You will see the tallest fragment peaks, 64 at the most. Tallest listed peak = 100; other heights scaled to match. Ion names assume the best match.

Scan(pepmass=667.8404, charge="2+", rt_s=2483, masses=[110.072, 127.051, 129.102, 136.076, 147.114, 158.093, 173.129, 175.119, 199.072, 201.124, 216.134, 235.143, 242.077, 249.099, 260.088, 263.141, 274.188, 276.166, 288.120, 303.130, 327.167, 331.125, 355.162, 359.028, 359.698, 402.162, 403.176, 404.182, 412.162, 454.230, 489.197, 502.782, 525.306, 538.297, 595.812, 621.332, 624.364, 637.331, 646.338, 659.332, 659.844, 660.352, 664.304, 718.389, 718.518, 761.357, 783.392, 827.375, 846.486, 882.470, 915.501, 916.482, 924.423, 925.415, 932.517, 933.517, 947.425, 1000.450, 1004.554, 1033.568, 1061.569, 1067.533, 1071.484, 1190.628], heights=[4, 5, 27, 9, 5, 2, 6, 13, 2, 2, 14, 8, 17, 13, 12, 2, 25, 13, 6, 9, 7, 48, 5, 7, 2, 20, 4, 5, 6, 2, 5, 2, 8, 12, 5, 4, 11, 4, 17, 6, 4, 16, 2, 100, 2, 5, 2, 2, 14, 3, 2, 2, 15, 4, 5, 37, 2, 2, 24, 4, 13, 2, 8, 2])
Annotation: 158.093 (y_1-NH3) | 175.119 (y_1) | 216.134 (SK internal) | 242.077 (b_2-H2O) | 260.088 (b_2) | 274.188 (y_2) | 303.130 (a_3) | 331.125 (b_3) | 359.698 (y_6++) | 402.162 (b_4) | 489.197 (b_5) | 502.782 (y_9++) | 538.297 (y_10++) | 595.812 (y_11++) | 621.332 (y_5) | 659.332 (precursor-NH3++) | 718.389 (y_6) | 846.486 (y_7) | 915.501 (y_8-H2O) | 916.482 (y_8-NH3) | 933.517 (y_8) | 1004.554 (y_9) | 1190.628 (y_11)
Assignment: [+43.0058]-TDAASKPFAEVR - near certain
Chemical formula: C57H91N17O20 | Theoretical neutral mass: 1333.6626 Da | Precursor error: +2.7 ppm | Matched intensity: 58% | Protein match: Peptidyl-prolyl cis-trans isomerase G (PPIG, Q13427) | Location: 159-170 | Organism: Homo sapiens | Neutral mass: 1333.666 Da

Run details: Biological source: Homo sapiens. Digestion enzyme: trypsin. Fragmentation by HCD.